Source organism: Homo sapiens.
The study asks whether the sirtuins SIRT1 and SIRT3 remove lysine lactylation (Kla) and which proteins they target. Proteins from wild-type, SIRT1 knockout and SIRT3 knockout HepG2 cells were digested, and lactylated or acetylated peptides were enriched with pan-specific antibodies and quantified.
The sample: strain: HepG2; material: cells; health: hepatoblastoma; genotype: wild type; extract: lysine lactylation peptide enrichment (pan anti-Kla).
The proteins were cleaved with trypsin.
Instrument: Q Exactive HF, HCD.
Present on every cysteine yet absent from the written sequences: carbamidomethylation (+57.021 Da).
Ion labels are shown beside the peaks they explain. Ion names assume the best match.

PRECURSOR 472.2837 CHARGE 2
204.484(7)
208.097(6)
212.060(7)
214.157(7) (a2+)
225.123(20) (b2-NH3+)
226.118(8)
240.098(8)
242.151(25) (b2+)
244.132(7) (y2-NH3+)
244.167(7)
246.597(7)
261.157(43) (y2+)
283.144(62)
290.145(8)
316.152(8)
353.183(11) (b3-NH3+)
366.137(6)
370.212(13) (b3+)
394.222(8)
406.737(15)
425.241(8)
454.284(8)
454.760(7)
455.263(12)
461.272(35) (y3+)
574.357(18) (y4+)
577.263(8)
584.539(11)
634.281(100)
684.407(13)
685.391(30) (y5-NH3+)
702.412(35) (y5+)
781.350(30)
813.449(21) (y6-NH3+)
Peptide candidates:
- LQQLK(+72.02)NK (prob. 90%)
Mods: lactylation on K5 | Theoretical neutral mass: 942.5498 Da | Mass error: +3.2 ppm | Intensity explained: 43% | Backbone bonds with an ion: 4 of 6 | Organism: Homo sapiens | Measured neutral mass: 942.553 Da